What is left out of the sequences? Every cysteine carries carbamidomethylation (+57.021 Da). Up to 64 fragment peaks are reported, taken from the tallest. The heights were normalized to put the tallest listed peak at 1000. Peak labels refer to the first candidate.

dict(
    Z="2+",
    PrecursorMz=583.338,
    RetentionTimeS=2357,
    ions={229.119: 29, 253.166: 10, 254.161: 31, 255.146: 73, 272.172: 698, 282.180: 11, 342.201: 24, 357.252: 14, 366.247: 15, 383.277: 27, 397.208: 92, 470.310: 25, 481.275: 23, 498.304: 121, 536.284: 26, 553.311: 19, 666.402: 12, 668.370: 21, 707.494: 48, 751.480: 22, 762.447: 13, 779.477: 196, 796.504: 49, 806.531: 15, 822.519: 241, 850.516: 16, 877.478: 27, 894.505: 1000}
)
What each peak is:
272.172	y2
668.370	y6
229.119	b2
342.201	b3
498.304	b4
779.477	b7
894.505	b8
254.161	y2-18
255.146	y2-17
553.311	y5-18
481.275	b4-17
762.447	b7-17
877.478	b8-17
470.310	a4
751.480	a7
282.180	int. PLA
383.277	int. LLR
397.208	int. PLAD
Call: DLLRPLADPR
Match probability: 99%
Other possibilities: none found
PTMs: none
Formula: C51H88N16O15
Theoretical neutral mass: 1164.6615 Da
Share of listed intensity explained: 85%
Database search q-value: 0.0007
Order not shown by the fragments: D1-L2, P5-A7, P9-R10

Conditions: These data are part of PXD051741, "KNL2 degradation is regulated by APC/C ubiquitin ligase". Source organism: Arabidopsis thaliana. Experimental condition: extract: IgG bead affinity purification, in-gel tryptic digest. Proteins were cut into peptides with trypsin. MS/MS acquired on maXis.